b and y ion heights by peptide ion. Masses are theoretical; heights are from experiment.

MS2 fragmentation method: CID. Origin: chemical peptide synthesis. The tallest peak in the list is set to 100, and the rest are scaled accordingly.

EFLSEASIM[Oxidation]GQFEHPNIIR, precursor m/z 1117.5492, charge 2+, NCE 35
390.202=1 b3
401.287=3 y3
477.234=2 b4
515.330=6 y4
577.309=2 y9^2
605.820=1 y10^2
606.277=5 b5
612.383=100 y5
677.314=4 b6
679.338=2 y11^2
735.880=2 y12^2
749.442=53 y6
764.346=3 b7
779.396=1 y13^2
811.861=2 b14^2
814.914=3 y14^2
860.388=8 b15^2
877.430=5 b8
878.484=17 y7
879.436=17 y15^2
917.409=3 b16^2
922.952=3 y16^2
973.951=5 b17^2
1024.466=3 b9
1025.553=20 y8
1081.487=6 b10
1153.611=4 y9
1209.546=2 b11
1210.633=23 y10
1356.614=2 b12
1357.668=18 y11
1470.752=5 y12
1485.657=4 b13
1557.784=4 y13
1622.716=14 b14
1628.821=3 y14
1719.768=1 b15
1833.811=1 b16
1844.896=1 y16

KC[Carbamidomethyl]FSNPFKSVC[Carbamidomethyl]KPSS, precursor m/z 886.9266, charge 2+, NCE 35
289.133=10 b2
290.135=15 y3
382.684=1 y7^2
418.230=9 y4
436.201=2 b3
441.202=1 b7^2
505.250=3 b8^2
523.233=5 b4
548.766=1 b9^2
578.260=12 y5
598.300=1 b10^2
637.276=13 b5
669.330=4 y12^2
677.329=7 y6
678.315=18 b11^2
734.329=5 b6
742.363=100 b12^2
742.864=51 y13^2
764.361=31 y7
790.889=12 b13^2
822.879=66 y14^2
834.405=39 b14^2
881.397=1 b7
892.456=2 y8
1009.492=42 b8
1039.524=6 y9
1096.524=4 b9
1136.577=40 y10
1195.593=38 b10
1250.620=7 y11
1337.652=11 y12
1355.624=27 b11
1483.719=58 b12
1484.720=27 y13
1644.751=2 y14

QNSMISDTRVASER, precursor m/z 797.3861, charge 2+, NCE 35
243.109=2 b2
304.162=1 y2
330.141=3 b3
391.194=4 y3
409.728=82 y7^2
461.181=5 b4
462.231=8 y4
467.241=3 y8^2
510.757=3 y9^2
561.299=13 y5
567.299=4 y10^2
574.265=6 b5
602.293=1 b11^2
632.819=8 y11^2
661.297=3 b6
676.335=19 y12^2
710.330=4 b13^2
717.400=4 y6
733.357=12 y13^2
776.324=27 b7
818.448=100 y7
877.372=2 b8
933.475=4 y8
1020.507=3 y9
1033.473=6 b9
1132.542=2 b10
1133.591=2 y10
1203.579=3 b11
1264.631=1 y11
1290.611=1 b12
1351.663=1 y12
1419.653=19 b13

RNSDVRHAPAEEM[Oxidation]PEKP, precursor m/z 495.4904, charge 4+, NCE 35
235.634=7 y4^2
244.166=4 y2
309.152=6 y5^2
345.181=3 b9^3
358.183=1 b3
364.694=3 b6^2
368.860=6 b10^3
373.208=8 y3
373.673=8 y6^2
411.874=29 b11^3
417.861=12 y11^3
433.223=6 b7^2
438.194=7 y7^2
454.888=48 b12^3
468.742=44 b8^2
469.894=4 y12^3
470.261=63 y4
473.210=96 b4
502.917=13 y13^3
503.900=43 b13^3
522.239=6 y9^2
536.251=3 b14^3
552.786=14 b10^2
557.758=2 y10^2
570.270=7 y15^3
572.279=1 b5
579.265=29 b15^3
608.284=6 y16^3
617.296=60 y5
617.308=60 b11^2
621.964=100 b16^3
626.287=2 y11^2
681.829=28 b12^2
728.380=6 b6
746.339=10 y6
755.347=26 b13^2
811.386=1 y14^2
868.394=18 b15^2
875.382=1 y7
946.419=1 y8

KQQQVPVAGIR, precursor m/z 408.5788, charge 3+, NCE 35
129.084=1 b2^2
173.116=1 y3^2
175.119=1 y1
208.634=1 y4^2
257.143=4 b4^2
257.161=4 b2
258.169=1 y5^2
288.203=1 y2
306.677=100 b5^2
306.695=100 y6^2
345.224=4 y3
355.203=6 b6^2
356.229=1 y7^2
385.219=1 b3
416.262=6 y4
420.259=1 y8^2
440.256=7 b8^2
468.767=1 b9^2
484.288=1 y9^2
513.278=13 b4
515.330=2 y5
548.317=1 y10^2
612.346=69 b5
612.383=69 y6
709.399=1 b6
711.451=1 y7
808.468=1 b7

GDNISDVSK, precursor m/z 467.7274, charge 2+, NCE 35
147.113=4 y1
173.056=6 b2
234.145=10 y2
268.140=1 y5^2
287.099=10 b3
333.213=3 y3
381.703=34 y7^2
400.183=33 b4
439.217=17 y8^2
448.240=12 y4
487.215=4 b5
535.272=100 y5
602.242=3 b6
648.356=14 y6
701.310=7 b7
762.399=12 y7
788.342=6 b8
877.426=1 y8

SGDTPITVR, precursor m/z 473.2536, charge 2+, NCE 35
145.061=2 b2
175.119=3 y1
260.088=13 b3
274.187=4 y2
293.190=6 y5^2
343.713=7 y6^2
361.135=62 b4
375.235=12 y3
401.227=2 y7^2
429.738=1 y8^2
458.188=2 b5
488.319=3 y4
571.272=5 b6
585.372=100 y5
672.320=2 b7
686.420=17 y6
771.388=3 b8
801.446=10 y7
858.468=1 y8

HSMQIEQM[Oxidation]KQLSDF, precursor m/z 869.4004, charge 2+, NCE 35
281.113=1 y2
356.139=3 b3
368.145=2 y3
481.229=5 y4
484.197=11 b4
501.213=2 b8^2
565.260=1 b9^2
571.263=3 y9^2
597.281=28 b5
609.288=8 y5
629.289=11 b10^2
685.831=24 b11^2
691.835=3 y11^2
726.324=24 b6
729.347=15 b12^2
737.383=14 y6
757.355=2 y12^2
786.861=100 b13^2
800.871=2 y13^2
854.383=17 b7
884.418=3 y7
1001.418=15 b8
1012.477=6 y8
1129.513=19 b9
1141.519=11 y9
1254.604=5 y10
1257.571=4 b10
1370.656=1 b11
1382.662=2 y11
1457.688=1 b12
1513.703=7 y12
1600.734=3 y13

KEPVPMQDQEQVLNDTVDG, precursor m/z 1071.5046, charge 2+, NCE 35
355.198=2 b3
391.182=1 y4
454.266=63 b4
506.209=2 y5
527.255=2 b9^2
551.319=2 b5
591.777=1 b10^2
620.252=7 y6
682.359=8 b6
705.340=3 b12^2
733.336=17 y7
761.882=6 b13^2
810.418=19 b7
818.904=8 b14^2
832.405=8 y8
876.417=19 b15^2
925.445=32 b8
926.941=29 b16^2
960.463=10 y9
976.475=64 b17^2
1033.989=75 b18^2
1053.503=34 b9
1089.506=1 y10
1182.546=25 b10
1217.564=10 y11
1310.604=30 b11
1332.591=4 y12
1409.673=83 b12
1460.650=4 y13
1522.757=59 b13
1591.690=2 y14
1636.800=15 b14
1688.743=100 y15
1751.827=7 b15
1787.812=1 y16
1852.875=1 b16
1884.864=17 y17

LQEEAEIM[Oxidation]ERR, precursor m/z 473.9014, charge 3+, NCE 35
166.114=1 y2^2
175.119=1 y1
242.150=8 b2
304.153=1 y4^2
331.220=1 y2
360.695=2 y5^2
371.193=2 b3
425.216=1 y6^2
460.263=1 y3
460.735=4 y7^2
500.235=1 b4
525.256=9 y8^2
589.777=100 y9^2
607.298=1 y4
623.293=1 b10^2
653.806=14 y10^2
700.315=1 b6
720.382=1 y5
813.399=1 b7
849.425=1 y6
920.462=1 y7
960.434=1 b8
1089.477=1 b9

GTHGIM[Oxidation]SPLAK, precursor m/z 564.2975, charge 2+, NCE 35
218.150=3 y2
258.163=1 y5^2
296.135=8 b3
307.142=1 b6^2
331.234=1 y3
331.681=1 y6^2
350.658=1 b7^2
353.157=5 b4
388.223=1 y7^2
399.184=1 b8^2
416.733=1 y8^2
428.287=5 y4
455.726=2 b9^2
466.241=8 b5
485.263=100 y9^2
491.245=2 b10^2
515.319=10 y5
535.787=3 y10^2
613.276=5 b6
662.354=14 y6
700.308=3 b7
775.438=9 y7
797.361=1 b8
832.460=47 y8
910.445=5 b9
969.519=2 y9
981.482=9 b10

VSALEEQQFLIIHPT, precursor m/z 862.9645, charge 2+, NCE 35
258.145=1 b3
354.177=33 y3
371.229=2 b4
467.261=13 y4
500.271=3 b5
580.345=100 y5
613.332=1 y10^2
629.314=3 b6
677.854=1 y11^2
693.429=22 y6
734.396=2 y12^2
754.909=9 b13^2
757.373=7 b7
769.914=2 y13^2
813.430=1 y14^2
840.498=22 y7
885.431=8 b8
968.556=11 y8
1032.500=17 b9
1096.615=12 y9
1145.584=80 b10
1225.658=15 y10
1258.668=25 b11
1354.700=15 y11
1371.752=62 b12
1467.784=1 y12
1508.811=14 b13
1538.821=1 y13
1605.864=1 b14

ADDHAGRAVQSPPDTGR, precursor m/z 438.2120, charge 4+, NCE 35
167.098=2 y3^2
175.119=2 y1
187.071=1 b2
220.082=1 b4^2
232.140=3 y2
255.601=1 b5^2
265.456=1 b8^3
273.138=4 y5^2
284.112=1 b6^2
298.479=1 b9^3
321.664=87 y6^2
333.188=10 y3
341.165=6 b10^3
365.180=9 y7^2
370.176=8 b11^3
395.211=8 y11^3
397.681=3 b8^2
402.527=15 b12^3
447.215=3 b9^2
448.215=14 y4
473.220=6 b14^3
506.903=6 b15^3
510.194=5 b5
511.244=18 b10^2
521.926=4 y15^3
525.910=2 b16^3
545.268=100 y5
554.760=100 b11^2
560.268=2 y16^3
567.216=4 b6
592.313=3 y11^2
603.286=7 b12^2
620.823=2 y12^2
642.321=5 y6
656.342=1 y13^2
723.317=1 b7
724.871=1 y14^2
729.353=2 y7
782.385=1 y15^2
788.361=1 b16^2
839.898=1 y16^2
893.422=1 b9